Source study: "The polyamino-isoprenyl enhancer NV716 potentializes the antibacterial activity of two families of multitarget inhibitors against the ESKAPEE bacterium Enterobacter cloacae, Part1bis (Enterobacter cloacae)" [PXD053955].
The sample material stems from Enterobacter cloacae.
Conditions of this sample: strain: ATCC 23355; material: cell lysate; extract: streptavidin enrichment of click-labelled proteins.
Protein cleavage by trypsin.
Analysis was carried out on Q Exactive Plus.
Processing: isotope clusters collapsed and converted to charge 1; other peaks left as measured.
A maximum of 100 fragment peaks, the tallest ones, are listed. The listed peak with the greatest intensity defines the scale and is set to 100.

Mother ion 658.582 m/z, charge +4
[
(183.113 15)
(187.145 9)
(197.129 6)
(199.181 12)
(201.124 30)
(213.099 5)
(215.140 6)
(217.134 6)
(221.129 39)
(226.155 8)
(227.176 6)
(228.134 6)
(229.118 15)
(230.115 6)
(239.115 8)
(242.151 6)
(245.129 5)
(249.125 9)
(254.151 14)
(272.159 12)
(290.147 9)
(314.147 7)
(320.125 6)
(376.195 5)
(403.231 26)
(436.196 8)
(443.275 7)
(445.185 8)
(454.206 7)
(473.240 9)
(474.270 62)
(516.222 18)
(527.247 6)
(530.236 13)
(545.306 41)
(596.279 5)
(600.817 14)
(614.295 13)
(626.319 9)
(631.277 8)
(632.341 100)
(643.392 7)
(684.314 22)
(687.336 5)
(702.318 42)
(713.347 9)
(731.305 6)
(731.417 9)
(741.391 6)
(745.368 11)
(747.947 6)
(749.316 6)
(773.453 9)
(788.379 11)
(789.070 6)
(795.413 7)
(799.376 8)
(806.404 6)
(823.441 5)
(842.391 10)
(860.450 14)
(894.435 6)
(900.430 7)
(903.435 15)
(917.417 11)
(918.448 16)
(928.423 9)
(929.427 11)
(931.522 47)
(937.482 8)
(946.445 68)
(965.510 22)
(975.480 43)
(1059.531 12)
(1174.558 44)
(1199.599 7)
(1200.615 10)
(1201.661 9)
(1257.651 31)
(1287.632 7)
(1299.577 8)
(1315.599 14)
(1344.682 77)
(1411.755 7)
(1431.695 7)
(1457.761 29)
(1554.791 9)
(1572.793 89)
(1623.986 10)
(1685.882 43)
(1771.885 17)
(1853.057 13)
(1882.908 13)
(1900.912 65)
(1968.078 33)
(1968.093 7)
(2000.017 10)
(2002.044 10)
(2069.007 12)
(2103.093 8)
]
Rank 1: TFSGHTAPFIDLSGPKDEVSAALDR
How sure: very strong, 99%
Other candidates: none close
PTMs: none
Molecular formula: C116H179N31O39
Share of listed intensity explained: 67%
Source protein: dCTP deaminase (dcd, A0A144MGC9)
Location: 43-67
Precursor neutral mass: 2630.299 Da
Order not fixed by the main ion series: T1-F2, S3-H5, T6-A7, P15-K16, D24-R25
Assigned peaks: int(LS-H2O) at 183.113 | int(LS) at 201.124 | int(PF-CO) at 217.134 | a2 at 221.129 | int(PK) at 226.155 | int(ID) at 229.118 | int(SAA) at 230.115 | int(HT) at 239.115 | int(PF) at 245.129 | b2 at 249.125 | y2 at 290.147 | y3 at 403.231 | int(PFID) at 473.240 | y4 at 474.270 | b5 at 530.236 | y5 at 545.306 | y11^2+ at 600.817 | y6 at 632.341 | b7-H2O at 684.314 | b7 at 702.318 | b8 at 799.376 | y8 at 860.450 | a9 at 918.448 | b9 at 946.445 | y18^2+ at 965.510 | y9 at 975.480 | b10 at 1059.531 | b11 at 1174.558 | y11 at 1200.615 | y12 at 1257.651 | b12 at 1287.632 | y13 at 1344.682 | b14 at 1431.695 | y14 at 1457.761 | y15-H2O at 1554.791 | y15 at 1572.793 | y16 at 1685.882 | b17 at 1771.885 | b18-H2O at 1882.908 | b18 at 1900.912 | b20-H2O at 2069.007